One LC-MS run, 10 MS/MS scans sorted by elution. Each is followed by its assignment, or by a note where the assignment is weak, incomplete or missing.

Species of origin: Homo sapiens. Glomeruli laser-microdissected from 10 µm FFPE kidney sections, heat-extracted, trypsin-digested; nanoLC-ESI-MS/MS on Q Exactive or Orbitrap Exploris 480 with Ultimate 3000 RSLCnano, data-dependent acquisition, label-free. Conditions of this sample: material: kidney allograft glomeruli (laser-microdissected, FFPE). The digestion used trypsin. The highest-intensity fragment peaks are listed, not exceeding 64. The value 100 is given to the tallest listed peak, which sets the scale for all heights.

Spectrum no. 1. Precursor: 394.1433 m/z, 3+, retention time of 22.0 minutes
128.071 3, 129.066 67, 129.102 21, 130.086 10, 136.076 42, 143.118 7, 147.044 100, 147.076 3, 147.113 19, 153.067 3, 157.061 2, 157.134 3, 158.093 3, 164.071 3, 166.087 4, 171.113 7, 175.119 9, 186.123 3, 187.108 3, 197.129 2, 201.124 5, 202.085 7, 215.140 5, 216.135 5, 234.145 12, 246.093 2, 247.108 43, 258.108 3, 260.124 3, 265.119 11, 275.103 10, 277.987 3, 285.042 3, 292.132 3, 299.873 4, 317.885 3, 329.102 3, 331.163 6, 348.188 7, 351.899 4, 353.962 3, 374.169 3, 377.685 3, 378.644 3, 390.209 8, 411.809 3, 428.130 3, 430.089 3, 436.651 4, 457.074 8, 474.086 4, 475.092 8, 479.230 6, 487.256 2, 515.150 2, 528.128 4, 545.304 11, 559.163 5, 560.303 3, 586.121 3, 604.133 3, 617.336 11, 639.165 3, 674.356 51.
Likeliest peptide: EYQEVMNSK with an iron(III) ion in place of three protons (+52.911 Da) (unlocalised) (leaning)
Assignments:
129.102	y1-H2O
130.086	y1-NH3
136.076	Y immonium
147.113	y1
166.087	y3-NH3++
216.135	y2-H2O
234.145	y2
331.163	y3-NH3
348.188	y3
474.086	b3
479.230	y4

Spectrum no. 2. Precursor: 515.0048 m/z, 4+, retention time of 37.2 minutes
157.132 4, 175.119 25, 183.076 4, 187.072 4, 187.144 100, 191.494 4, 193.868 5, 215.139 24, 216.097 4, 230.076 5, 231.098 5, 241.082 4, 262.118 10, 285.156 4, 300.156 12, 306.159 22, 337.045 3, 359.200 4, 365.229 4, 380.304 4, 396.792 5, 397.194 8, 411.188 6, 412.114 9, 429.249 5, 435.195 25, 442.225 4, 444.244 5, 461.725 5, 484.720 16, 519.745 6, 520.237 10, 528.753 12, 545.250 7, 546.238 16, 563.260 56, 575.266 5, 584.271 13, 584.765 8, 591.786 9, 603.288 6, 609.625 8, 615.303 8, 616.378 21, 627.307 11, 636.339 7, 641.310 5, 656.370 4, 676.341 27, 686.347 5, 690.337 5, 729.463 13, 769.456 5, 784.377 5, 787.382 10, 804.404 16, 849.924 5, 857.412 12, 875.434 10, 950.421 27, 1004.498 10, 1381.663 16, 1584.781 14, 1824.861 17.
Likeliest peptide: TLEEEAK(me)THEAQIQEMR (tentative); alternatively TLEEE(me)AKTHEAQIQEMR (doubtful); alternatively TLEE(me)EAKTHEAQIQEMR (doubtful)
Localization is not certain.
Assignments under the best match:
175.119	y1
187.144	a2
215.139	b2
306.159	y2
444.244	int(EAK(me)T)
545.250	y4-H2O
546.238	y4-NH3
563.260	y4
591.786	b10++
627.307	b11++
676.341	y5
784.377	y13-NH3++
787.382	y6-NH3
804.404	y6
857.412	y14++
875.434	y7
1381.663	b12
1584.781	y13
1824.861	y15-H2O

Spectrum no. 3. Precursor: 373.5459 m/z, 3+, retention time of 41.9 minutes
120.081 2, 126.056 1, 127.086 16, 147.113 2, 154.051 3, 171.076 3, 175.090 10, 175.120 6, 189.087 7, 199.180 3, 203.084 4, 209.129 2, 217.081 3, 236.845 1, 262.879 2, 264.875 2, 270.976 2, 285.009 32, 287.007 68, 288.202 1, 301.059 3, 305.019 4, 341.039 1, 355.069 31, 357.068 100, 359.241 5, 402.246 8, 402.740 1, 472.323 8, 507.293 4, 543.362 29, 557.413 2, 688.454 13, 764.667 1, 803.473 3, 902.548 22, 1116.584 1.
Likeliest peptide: SEVDMLK(me2)IR (fairly confident)
Assignments:
175.120	y1
189.087	a2
217.081	b2
288.202	y2
402.246	y6++
507.293	y8-H2O++
557.413	y4
688.454	y5
803.473	y6
902.548	y7

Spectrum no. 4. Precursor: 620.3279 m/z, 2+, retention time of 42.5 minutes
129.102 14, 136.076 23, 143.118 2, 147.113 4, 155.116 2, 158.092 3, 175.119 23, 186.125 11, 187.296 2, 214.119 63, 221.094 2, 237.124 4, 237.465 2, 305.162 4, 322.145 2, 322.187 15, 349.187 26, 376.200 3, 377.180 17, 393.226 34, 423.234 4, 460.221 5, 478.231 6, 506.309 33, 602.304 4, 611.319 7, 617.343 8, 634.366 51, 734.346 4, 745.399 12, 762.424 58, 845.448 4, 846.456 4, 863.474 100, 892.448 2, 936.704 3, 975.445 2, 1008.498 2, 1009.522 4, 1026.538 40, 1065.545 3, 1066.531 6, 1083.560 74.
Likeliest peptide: K(fo)GYTQQLAFR (fairly confident); alternatively (fo)-KGYTQQLAFR (doubtful)
Localization is not certain.
Assignments under the best match:
129.102	a1
136.076	Y immonium
158.092	y1-NH3
175.119	y1
186.125	a2
214.119	b2
221.094	int(GY)
305.162	y2-NH3
322.187	y2
349.187	a3
376.200	y3-NH3
377.180	b3
393.226	y3
423.234	y7-H2O++
460.221	b4-H2O
478.231	b4
506.309	y4
611.319	precursor-H2O++
617.343	y5-NH3
634.366	y5
734.346	b6
745.399	y6-NH3
762.424	y6
846.456	y7-NH3
863.474	y7
1009.522	y8-NH3
1026.538	y8
1065.545	b9
1066.531	y9-NH3
1083.560	y9

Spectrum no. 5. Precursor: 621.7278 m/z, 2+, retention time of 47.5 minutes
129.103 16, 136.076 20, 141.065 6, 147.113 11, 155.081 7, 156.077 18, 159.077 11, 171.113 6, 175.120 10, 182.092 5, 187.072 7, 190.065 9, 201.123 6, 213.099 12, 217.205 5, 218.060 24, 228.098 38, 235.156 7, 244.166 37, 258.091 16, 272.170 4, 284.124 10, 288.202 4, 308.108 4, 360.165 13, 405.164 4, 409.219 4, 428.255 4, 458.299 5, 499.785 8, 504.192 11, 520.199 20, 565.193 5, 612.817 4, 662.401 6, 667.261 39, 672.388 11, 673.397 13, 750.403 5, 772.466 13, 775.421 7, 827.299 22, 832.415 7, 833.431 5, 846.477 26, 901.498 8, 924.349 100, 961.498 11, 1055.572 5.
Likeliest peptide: GC(cam)TPC(cam)FC(cam)FGH (confident)
Assignments:
156.077	y1
190.065	a2
213.099	y2
218.060	b2
258.091	int(PC(cam))
308.108	int(C(cam)F)
360.165	y3
504.192	y8-H2O++
520.199	y4
565.193	int(PC(cam)FC(cam))
667.261	y5
827.299	y6
924.349	y7

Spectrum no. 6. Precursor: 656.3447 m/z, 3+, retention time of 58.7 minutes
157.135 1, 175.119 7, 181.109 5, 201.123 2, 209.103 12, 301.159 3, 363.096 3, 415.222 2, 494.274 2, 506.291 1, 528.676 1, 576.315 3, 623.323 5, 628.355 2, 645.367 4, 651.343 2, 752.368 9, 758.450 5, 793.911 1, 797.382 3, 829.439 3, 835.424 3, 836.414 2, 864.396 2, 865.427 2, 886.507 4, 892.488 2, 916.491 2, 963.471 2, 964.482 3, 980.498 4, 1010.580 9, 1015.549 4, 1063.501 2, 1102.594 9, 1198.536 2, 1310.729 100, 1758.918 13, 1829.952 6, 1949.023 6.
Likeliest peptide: HATALEELSEQLEQAK(me)R (leaning); alternatively HATALEELSEQLE(me)QAKR (doubtful)
Localization is not certain.
Assignments under the best match:
175.119	y1
181.109	a2
209.103	b2
494.274	b5
623.323	b6
645.367	y5
758.450	y6
793.911	y13++
829.439	y14++
865.427	b8
886.507	y7
1015.549	y8
1063.501	b10-H2O
1102.594	y9
1758.918	y15
1829.952	y16

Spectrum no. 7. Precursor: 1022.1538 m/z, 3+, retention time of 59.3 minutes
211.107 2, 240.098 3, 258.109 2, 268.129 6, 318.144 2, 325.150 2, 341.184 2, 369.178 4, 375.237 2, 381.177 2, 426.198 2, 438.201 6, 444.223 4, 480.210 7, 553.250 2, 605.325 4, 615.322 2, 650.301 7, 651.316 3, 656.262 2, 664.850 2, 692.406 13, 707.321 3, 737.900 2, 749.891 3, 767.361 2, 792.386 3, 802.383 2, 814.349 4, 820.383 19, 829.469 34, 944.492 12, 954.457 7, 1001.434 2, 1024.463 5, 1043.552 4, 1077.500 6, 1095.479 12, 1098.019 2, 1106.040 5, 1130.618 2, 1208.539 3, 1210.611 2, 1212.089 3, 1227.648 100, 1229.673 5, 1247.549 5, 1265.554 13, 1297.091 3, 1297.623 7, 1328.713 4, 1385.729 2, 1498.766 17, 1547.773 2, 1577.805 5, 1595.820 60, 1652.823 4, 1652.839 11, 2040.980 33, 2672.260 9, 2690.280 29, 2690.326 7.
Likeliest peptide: GFP(ox)GPP(ox)GPDGLP(ox)GSMGPP(ox)GTPSVDHGFLVTR (leaning)
Assignments:
211.107	int(PP(ox))
240.098	int(P(ox)GS-H2O)
258.109	int(P(ox)GS)
268.129	int(P(ox)GP)
318.144	b3
325.150	int(GPP(ox)G)
341.184	int(GLP(ox)G)
369.178	int(PP(ox)GT)
375.237	y3
381.177	int(P(ox)GPP(ox))
438.201	int(P(ox)GPP(ox)G)
480.210	int(PP(ox)GPD)
605.325	y11-H2O++
664.850	y12++
692.406	y6
749.891	y14++
829.469	y7
944.492	y8
1024.463	b11
1043.552	y9
1106.040	y22++
1130.618	y10
1210.611	y11-NH3
1212.089	y24++
1227.648	y11
1328.713	y12
1385.729	y13
1498.766	y14
1577.805	y15-H2O
1595.820	y15
1652.839	y16
2040.980	y20
2672.260	b28-H2O
2690.280	y27

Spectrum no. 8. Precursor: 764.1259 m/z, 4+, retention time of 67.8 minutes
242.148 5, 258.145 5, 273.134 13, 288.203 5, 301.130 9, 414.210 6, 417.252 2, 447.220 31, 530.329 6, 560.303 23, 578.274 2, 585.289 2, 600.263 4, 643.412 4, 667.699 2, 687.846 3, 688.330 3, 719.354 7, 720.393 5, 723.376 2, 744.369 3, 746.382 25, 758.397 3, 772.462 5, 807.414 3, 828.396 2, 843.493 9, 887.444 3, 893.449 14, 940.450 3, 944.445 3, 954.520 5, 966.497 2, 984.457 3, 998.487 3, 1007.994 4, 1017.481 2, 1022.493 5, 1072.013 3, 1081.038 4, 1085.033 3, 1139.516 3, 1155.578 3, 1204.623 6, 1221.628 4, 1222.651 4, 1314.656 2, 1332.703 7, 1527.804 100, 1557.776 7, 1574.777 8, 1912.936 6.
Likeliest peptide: NWIQYK(me)EGFGHLSPTGTTEFWLGNEK (doubtful); alternatively NWIQYKE(me)GFGHLSPTGTTEFWLGNEK (doubtful)
Localization is not certain.
Assignments under the best match:
242.148	int(IQ)
258.145	y2-H2O
273.134	a2
301.130	b2
414.210	b3
447.220	y4
560.303	y5
744.369	b12++
746.382	y6
893.449	y7
1007.994	b18-NH3++
1022.493	y8
1072.013	b19-H2O++
1574.777	b13
1912.936	b17-H2O

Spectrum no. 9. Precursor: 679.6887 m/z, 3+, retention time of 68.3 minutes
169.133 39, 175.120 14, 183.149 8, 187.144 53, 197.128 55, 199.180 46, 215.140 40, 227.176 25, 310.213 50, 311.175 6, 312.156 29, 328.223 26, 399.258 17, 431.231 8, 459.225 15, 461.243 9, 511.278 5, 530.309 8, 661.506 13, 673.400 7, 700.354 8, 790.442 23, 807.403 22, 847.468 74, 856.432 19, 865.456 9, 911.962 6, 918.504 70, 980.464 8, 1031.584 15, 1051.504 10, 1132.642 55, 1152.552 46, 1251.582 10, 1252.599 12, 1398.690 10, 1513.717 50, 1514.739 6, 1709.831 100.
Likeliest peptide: ITLPVDFVTADK(me)FDENAK (tentative); alternatively ITLPVDFVTADKFD(me)ENAK (doubtful); alternatively ITLPVDFVTADKFDE(me)NAK (doubtful); alternatively ITLPVDFVTAD(me)KFDENAK (doubtful)
Localization is not certain.
Assignments under the best match:
187.144	a2
197.128	b2-H2O
215.140	b2
310.213	b3-H2O
312.156	int(PVD)
328.223	b3
459.225	int(PVDF)
461.243	y4
865.456	y7
911.962	y16++
980.464	y8
1051.504	y9
1152.552	y10
1398.690	y12
1513.717	y13
1709.831	y15

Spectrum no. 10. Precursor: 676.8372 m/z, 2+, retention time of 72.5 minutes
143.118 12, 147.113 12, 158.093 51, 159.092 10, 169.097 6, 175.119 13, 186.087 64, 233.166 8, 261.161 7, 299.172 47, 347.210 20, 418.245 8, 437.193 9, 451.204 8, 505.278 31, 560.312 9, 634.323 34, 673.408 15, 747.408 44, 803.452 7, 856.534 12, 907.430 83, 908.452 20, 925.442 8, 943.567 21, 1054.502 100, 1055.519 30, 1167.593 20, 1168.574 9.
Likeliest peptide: no peptide assigned